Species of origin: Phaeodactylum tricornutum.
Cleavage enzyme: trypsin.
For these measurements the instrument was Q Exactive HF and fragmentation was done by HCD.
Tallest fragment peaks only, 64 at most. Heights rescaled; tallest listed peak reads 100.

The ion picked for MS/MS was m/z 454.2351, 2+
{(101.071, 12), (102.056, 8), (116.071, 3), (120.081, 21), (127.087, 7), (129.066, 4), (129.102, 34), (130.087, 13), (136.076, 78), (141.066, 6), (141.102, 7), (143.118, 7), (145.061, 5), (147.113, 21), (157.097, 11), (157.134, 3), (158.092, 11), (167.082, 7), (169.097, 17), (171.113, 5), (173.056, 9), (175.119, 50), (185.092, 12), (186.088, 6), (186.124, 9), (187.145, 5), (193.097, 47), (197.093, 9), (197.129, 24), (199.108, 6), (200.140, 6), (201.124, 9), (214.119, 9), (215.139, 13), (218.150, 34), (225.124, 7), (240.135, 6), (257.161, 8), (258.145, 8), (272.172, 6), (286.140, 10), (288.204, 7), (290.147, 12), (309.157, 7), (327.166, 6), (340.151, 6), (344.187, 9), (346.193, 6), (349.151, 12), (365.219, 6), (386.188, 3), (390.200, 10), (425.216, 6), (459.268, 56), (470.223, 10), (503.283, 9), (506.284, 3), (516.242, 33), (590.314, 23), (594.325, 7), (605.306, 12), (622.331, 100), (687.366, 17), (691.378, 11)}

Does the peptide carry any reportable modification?
Negative.

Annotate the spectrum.
ion	m/z
y1 +R	175.119
y4 +GQV	459.268
y5 +Y	622.331
b2 +DG	173.056
b3 +I	286.140
y1-NH3	158.092
y2-NH3	257.161
y5-NH3	605.306
a2	145.061
a3	258.145
internal-YGQ	349.151
immonium Q	101.071
immonium Y	136.076

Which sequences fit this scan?
DGIYGQVR
How sure: probable, 90%
Other candidates: none

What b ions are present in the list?
b2 and b3.